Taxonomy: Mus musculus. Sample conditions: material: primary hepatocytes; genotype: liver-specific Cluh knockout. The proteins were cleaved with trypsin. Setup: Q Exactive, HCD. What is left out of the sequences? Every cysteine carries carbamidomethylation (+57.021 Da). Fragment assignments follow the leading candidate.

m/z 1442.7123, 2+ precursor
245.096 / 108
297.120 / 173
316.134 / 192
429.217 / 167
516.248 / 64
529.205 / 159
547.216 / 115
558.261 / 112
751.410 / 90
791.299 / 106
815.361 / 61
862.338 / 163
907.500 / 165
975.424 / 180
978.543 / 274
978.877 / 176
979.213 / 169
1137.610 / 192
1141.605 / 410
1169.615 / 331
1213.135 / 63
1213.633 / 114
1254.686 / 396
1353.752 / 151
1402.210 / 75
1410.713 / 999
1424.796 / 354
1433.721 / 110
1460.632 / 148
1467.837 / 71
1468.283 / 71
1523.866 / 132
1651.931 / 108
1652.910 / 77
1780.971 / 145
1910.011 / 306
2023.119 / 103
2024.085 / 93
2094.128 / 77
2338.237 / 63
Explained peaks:
ion	m/z
y6	751.410
y8	907.500
y9	978.543
y10	1141.605
y11	1254.686
y12	1353.752
y13	1424.796
y14	1523.866
y15	1651.931
y16	1780.971
y17	1910.011
y18	2023.119
y19	2094.128
y21	2338.237
y21 2+	1169.615
y22 2+	1213.135
b3	297.120
b5	547.216
b7	791.299
b8	862.338
b9	975.424
b13	1460.632
y21-CH4SO 2+	1137.610
b5-H2O	529.205
prec-CH4SO 2+	1410.713
prec-H2O 2+	1433.721
internal PM(+15.99)	245.096
internal PM(+15.99)A	316.134
internal PM(+15.99)AI	429.217
internal PM(+15.99)AIE	558.261
y22 2+ M+1	1213.633
Potential peptides:
1. (-17.03)-QGQYSPM(+15.99)AIEEQVAVIYAGVRGYLDK: firm
Modified residues: cyclisation to pyroglutamate on the N-terminus and oxidation on M7 | Error: -0.4 ppm | Bond coverage: 16 of 25 | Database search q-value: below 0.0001 | From protein: ATP synthase F(1) complex subunit alpha, mitochondrial (Atp5f1a, Q03265) | Position in protein: 473-498 | Protein's organism: Mus musculus | Neutral mass: 2883.410 Da | Residues whose order the peaks leave open: Q1-Q3, P6-M7, G19-V20, R21-K26